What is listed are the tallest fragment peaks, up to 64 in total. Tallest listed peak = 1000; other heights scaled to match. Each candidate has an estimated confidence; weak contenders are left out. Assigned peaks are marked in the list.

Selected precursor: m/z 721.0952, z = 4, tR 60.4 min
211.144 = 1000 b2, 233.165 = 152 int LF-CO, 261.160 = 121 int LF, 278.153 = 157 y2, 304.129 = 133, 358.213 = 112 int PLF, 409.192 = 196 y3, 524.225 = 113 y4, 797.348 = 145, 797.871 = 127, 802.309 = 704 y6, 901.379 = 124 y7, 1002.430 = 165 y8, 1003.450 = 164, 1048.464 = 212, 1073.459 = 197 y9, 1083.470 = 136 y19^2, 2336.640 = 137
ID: LPLFSSAADDGTIHVFHATVYDDMMK, highly likely, 90%
Modifications: none | Chemical formula: C129H193N31O40S2 | Calculated monoisotopic mass: 2880.3463 Da | Backbone bonds with an ion: 9 of 25 | From protein: Ribosome biogenesis protein ERB1 (ERB1, Q04660) | Protein's organism: Saccharomyces cerevisiae | Measured neutral mass: 2880.352 Da

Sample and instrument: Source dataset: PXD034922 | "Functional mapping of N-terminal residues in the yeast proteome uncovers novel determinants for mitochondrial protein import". The sample comes from Saccharomyces cerevisiae. Sample conditions: strain: BY4741; material: cells; genotype: ARD1-protein A tagged; treatment: bait Ard1p (NatA); extract: IgG affinity purification of translating ribosomes (sel-TRAP). Digested with trypsin. Fragmentation: HCD; instrument: Q Exactive.